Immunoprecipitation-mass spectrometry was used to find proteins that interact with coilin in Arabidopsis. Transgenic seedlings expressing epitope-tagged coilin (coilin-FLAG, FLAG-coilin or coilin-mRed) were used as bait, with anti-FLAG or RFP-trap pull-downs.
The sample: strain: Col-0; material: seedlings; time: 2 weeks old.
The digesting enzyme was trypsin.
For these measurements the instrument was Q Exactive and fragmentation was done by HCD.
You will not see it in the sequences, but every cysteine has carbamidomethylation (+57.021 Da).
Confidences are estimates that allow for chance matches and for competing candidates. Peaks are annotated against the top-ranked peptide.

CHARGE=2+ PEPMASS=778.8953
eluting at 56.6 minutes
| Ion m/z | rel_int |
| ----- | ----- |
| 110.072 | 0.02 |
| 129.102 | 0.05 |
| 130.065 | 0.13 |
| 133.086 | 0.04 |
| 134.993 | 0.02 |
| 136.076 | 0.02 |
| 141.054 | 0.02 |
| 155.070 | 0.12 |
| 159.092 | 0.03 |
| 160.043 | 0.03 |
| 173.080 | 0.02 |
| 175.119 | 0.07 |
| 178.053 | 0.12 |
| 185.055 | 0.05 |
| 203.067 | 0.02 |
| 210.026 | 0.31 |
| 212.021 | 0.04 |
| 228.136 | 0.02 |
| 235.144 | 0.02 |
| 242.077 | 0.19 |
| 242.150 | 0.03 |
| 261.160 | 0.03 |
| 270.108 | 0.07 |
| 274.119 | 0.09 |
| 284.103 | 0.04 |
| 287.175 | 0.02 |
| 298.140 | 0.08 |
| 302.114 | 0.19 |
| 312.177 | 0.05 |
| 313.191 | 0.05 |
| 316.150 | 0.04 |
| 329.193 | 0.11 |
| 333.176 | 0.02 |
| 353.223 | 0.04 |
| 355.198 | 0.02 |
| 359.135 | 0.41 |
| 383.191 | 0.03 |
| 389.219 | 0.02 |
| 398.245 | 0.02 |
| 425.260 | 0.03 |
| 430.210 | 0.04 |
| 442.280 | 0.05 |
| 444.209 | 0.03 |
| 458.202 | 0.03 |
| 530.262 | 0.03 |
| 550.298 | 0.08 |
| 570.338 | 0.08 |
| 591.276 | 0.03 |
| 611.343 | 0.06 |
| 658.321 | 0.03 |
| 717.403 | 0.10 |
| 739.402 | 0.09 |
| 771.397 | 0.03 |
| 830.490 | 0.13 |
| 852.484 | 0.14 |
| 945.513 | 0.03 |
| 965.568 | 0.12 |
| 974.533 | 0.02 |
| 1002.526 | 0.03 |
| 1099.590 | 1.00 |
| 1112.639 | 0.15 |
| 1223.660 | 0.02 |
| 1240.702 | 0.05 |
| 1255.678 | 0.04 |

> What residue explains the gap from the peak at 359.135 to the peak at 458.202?
Gap: 99.067 | Match: valine (V) | Residue mass: 99.068

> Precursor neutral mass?
The expression (m/z − 1.00728) × 2 evaluates to 1555.776 Da.

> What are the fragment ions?
y1 at 175.119, y3 at 329.193, y4 at 442.280, y6 at 570.338, y7 at 717.403, y8 at 830.490, y9 at 945.513, y11 at 1099.590, y11^2 at 550.298, y13 at 1255.678, b2 at 302.114, b3 at 359.135, b4 at 458.202, b2-H2O at 284.103, a2 at 274.119, a4 at 430.210, int(GAL) at 242.150, int(LF) at 261.160, int(PGD) at 270.108, int(PGDL) at 383.191, int(LFGA) at 389.219, int(PGDLF) at 530.262, W immonium at 159.092

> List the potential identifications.
DWGVPGDLFGALPGR
Confidence in the match: near certain, 99%
Probably co-isolated: DSLQFLIQWLHR [z=2] - b2 at 203.067, y2 at 312.177, b3 at 316.150, y3 at 425.260, b4 at 444.209, b5 at 591.276, y4 at 611.343, y5 at 739.402, y6 at 852.484, y7 at 965.568, y8 at 1112.639, y9 at 1240.702